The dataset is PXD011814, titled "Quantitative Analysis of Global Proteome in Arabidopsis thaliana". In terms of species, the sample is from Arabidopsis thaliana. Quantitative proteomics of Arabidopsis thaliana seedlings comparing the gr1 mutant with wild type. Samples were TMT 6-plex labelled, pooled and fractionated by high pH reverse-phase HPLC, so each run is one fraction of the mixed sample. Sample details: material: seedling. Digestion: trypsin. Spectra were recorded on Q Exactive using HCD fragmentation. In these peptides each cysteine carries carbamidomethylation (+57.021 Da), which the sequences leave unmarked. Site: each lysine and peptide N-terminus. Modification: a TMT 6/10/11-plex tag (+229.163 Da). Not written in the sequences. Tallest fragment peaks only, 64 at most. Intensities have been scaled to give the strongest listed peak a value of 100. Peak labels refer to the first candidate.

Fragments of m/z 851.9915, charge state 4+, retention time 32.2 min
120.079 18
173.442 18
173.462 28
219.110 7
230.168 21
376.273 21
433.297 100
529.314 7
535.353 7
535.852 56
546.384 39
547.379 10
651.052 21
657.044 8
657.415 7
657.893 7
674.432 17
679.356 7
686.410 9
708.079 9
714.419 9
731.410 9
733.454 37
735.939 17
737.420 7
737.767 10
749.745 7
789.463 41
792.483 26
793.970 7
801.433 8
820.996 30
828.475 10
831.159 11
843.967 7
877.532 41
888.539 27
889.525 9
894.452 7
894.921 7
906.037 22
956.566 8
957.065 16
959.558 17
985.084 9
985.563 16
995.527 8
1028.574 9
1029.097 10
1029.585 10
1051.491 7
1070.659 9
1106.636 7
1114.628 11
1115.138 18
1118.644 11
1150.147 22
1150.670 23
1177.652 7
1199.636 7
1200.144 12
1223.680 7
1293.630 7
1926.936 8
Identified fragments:
  120.079 imm F
  219.110 AF internal
  230.168 cleaved tag
  376.273 y1
  433.297 y2
  529.314 b3
  535.852 b6^2
  546.384 y3
  657.415 y4-17
  674.432 y4
  686.410 b9^2
  735.939 b10^2
  789.463 y5
  792.483 b11^2
  820.996 b12^2
  877.532 b13^2
  888.539 y6
  906.037 b14^2
  956.566 b15^2
  957.065 b15^2 M+1
  959.558 y7
  985.084 b16^2
  1106.636 y8
  1114.628 b19^2
  1115.138 b19^2 M+1
  1150.147 b20^2
  1223.680 b21^2
Peptide call: AVEAIKPGM(ox)VLGLGTGSTAAFAVDQIGK, probability 98%
Monoisotopic mass: 3403.9357 Da
Mass error: +0.3 ppm
Intensity explained: 61%
Cleavages seen: 19 of 27
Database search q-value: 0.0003